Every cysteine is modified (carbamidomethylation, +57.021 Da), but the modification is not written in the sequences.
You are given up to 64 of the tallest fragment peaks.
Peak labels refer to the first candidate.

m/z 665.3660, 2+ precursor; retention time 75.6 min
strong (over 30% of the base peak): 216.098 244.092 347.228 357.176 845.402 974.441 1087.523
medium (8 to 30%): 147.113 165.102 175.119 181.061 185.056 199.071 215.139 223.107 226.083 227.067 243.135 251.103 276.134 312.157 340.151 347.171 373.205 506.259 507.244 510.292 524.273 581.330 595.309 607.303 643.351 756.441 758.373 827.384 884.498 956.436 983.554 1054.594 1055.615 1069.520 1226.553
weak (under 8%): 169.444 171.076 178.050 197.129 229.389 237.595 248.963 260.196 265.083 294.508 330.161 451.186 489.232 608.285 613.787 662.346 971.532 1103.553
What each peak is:
mz,ion
175.119,y_1+
643.351,y_6+
756.441,y_7+
884.498,y_8+
983.554,y_9+
1054.594,y_10+
276.134,b_2+
347.171,b_3+
ID: FQAVQISGLNPR 0.90
Chemical formula: C59H96N18O17
Calculated monoisotopic mass: 1328.7201 Da
Error: -2.0 ppm
Cleavages seen: 6 of 11
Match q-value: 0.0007
Neutral mass: 1328.717 Da

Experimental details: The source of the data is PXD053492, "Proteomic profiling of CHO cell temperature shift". Origin (species): Cricetulus griseus. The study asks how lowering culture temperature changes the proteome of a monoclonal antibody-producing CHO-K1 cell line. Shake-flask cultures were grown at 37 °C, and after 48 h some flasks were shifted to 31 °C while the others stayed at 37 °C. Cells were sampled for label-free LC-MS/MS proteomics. Protease: trypsin. Acquisition details: instrument Orbitrap Eclipse, fragmentation HCD.